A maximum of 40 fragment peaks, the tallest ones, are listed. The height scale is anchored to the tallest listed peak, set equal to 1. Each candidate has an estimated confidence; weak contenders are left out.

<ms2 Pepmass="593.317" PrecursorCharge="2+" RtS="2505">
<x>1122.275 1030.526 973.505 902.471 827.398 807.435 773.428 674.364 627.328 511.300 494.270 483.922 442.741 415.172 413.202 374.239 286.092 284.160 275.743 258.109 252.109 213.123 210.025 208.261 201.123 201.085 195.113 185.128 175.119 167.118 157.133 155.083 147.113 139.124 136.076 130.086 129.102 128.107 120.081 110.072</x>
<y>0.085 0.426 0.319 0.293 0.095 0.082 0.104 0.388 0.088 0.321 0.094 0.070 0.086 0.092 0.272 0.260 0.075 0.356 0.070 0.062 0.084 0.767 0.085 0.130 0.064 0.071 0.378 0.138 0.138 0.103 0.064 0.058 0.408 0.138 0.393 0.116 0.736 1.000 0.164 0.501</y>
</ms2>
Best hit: [Acetyl]-IGAEVYHNLK
ID confidence: 85%
PTMs: acetylation on the N-terminus
Molecular formula: C54H84N14O16
Calculated mass: 1184.6190 Da
Explained intensity: 82%
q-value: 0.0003
Protein's organism: Homo sapiens
Observed mass: 1184.619 Da
Identified fragments:
mz,ion
147.113,y1
374.239,y3
511.300,y4
674.364,y5
773.428,y6
902.471,y7
973.505,y8
1030.526,y9
213.123,b2
284.160,b3
413.202,b4
129.102,y1-H2O
130.086,y1-NH3
195.113,b2-H2O
128.107,a1
185.128,a2
201.085,AE internal
252.109,HN internal
258.109,GAE internal
415.172,YHN internal
110.072,imm. H
136.076,imm. Y

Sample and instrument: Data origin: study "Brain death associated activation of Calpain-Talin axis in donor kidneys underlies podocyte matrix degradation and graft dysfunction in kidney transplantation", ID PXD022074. The sample was obtained from Homo sapiens. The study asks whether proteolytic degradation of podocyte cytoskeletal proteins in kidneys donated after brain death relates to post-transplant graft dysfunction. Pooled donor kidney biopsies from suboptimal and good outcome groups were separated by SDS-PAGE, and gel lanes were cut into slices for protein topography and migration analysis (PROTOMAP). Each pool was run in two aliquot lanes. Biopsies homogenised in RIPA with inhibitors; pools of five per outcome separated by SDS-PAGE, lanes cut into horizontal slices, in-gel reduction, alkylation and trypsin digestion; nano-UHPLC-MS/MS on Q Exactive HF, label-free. Conditions of this sample: run type: fraction series; material: kidney cortex biopsy, pooled; fraction: gel slice 14. Digested with trypsin. Data were collected on Q Exactive HF.